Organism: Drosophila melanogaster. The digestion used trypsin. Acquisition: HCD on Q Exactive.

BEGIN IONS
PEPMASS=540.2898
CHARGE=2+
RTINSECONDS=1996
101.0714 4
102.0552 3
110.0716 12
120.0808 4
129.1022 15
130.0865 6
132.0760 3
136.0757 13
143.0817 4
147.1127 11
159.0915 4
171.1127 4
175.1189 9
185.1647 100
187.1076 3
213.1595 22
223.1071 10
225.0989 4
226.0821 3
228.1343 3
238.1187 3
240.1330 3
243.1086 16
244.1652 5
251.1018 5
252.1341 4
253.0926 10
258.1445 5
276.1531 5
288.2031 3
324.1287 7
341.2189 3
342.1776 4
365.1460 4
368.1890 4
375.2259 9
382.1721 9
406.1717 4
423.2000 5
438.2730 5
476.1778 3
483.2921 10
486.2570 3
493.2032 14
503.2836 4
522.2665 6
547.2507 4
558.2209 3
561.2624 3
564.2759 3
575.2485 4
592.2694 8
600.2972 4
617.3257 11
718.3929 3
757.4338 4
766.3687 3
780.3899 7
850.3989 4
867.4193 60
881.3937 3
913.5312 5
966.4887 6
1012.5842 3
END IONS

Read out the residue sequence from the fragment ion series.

Taking the precursor at m/z 540.2898 with its charge of 2+, we get a neutral mass of 1078.565 Da.

y series, read from the C-terminus, starting from water plus a proton (19.018):
y1 147.1127: +128.0949 = K
y2 276.1531: +129.0404 = E
y3 375.2259: +99.0728 = V
y4 503.2836: +128.0577 = Q
y5 617.3257: +114.0421 = N
y6 780.3899: +163.0642 = Y
y7 867.4193: +87.0294 = S
y8 966.4887: +99.0694 = V
From the end of the y ladder to the whole peptide (MH+): 113.08 = L/I

The match is the peptide LVSYNQVEK. Its calculated mass is 1078.566 Da. The ladders do not distinguish L from I.

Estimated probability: 99%
What each peak is: 147.11 y1, 276.15 y2, 375.23 y3, 503.28 y4, 617.33 y5, 780.39 y6, 867.42 y7, 966.49 y8, 213.16 b2, 129.10 y1-H2O, 130.09 y1-NH3, 258.14 y2-H2O, 486.26 y4-NH3, 600.30 y5-NH3, 850.40 y7-NH3, 185.16 a2, 187.11 int(VS), 223.11 int(SY-CO), 228.13 int(QV), 243.11 int(NQ), 251.10 int(SY), 342.18 int(NQV), 365.15 int(SYN), 406.17 int(YNQ), 493.20 int(SYNQ), 101.07 immonium Q, 102.06 immonium E, 136.08 immonium Y